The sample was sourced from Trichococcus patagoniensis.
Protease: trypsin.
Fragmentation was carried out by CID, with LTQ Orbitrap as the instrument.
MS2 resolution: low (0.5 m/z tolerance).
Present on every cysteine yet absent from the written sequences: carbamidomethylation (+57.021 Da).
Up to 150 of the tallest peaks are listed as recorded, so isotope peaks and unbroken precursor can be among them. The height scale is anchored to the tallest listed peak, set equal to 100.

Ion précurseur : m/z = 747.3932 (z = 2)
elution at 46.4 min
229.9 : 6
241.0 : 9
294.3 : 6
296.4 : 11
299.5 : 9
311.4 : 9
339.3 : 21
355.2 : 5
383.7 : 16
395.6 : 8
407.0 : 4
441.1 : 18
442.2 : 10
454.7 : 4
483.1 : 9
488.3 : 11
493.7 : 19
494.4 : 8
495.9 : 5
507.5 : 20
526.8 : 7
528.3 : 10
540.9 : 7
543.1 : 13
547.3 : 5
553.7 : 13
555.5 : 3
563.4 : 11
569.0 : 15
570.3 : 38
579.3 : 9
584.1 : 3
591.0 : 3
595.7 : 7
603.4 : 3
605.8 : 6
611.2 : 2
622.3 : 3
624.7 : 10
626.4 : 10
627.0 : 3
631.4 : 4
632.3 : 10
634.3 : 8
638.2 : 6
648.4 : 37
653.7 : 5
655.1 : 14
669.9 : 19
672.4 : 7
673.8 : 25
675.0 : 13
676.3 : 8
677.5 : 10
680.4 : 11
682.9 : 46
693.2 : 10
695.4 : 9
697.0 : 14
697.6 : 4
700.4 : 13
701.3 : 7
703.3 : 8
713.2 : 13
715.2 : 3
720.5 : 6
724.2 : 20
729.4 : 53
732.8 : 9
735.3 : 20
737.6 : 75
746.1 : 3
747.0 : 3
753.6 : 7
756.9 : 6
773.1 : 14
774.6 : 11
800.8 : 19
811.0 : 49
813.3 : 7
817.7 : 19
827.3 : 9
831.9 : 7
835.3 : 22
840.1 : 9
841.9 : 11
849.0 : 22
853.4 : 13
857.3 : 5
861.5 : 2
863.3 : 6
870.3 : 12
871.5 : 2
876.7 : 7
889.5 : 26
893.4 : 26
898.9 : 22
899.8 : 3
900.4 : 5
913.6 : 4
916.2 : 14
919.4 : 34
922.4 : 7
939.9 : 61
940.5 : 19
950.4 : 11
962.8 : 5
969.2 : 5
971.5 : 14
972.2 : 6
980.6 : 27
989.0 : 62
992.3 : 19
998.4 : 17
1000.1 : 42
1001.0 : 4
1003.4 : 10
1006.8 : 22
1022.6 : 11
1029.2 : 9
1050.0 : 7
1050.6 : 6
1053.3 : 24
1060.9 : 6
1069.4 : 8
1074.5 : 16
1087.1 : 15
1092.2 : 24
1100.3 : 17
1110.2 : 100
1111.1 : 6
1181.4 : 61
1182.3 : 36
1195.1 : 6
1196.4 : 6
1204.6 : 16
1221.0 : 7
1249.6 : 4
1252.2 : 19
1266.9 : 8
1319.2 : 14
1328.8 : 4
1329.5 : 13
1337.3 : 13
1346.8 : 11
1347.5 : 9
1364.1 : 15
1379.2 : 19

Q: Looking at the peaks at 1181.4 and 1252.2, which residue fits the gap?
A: Gap: 70.8 | Match: alanine (A) | Residue mass: 71.0

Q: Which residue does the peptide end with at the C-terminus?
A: K (lysine).

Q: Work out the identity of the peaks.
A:
ion	m/z
y3 +IFK	407.0
y7	811.0
y9 +LE	1053.3
y10 +G	1110.2
y11 +A	1181.4
y12 +A	1252.2
b6	441.1
b8 +LE	682.9
b11 +GME	1000.1
b12 +S	1087.1
b14 +IF	1347.5
y10-H2O	1092.2
b11+i	1001.0
y10+i	1111.1
y11+i	1182.3

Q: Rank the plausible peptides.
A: AAVAAGLEGMESIFK
Confidence: near certain, 99%

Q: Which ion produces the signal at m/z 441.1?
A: m/z 441.1 = b6; the first 6 residues (AAVAAG), charge 1+.

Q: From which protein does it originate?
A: Large ribosomal subunit protein uL10 (rplJ, A0A2T5IJD6), residues 64 to 78.

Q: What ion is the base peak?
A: The ion at m/z 1110.2 is y10, corresponding to the last 10 residues (GLEGMESIFK), charge 1+.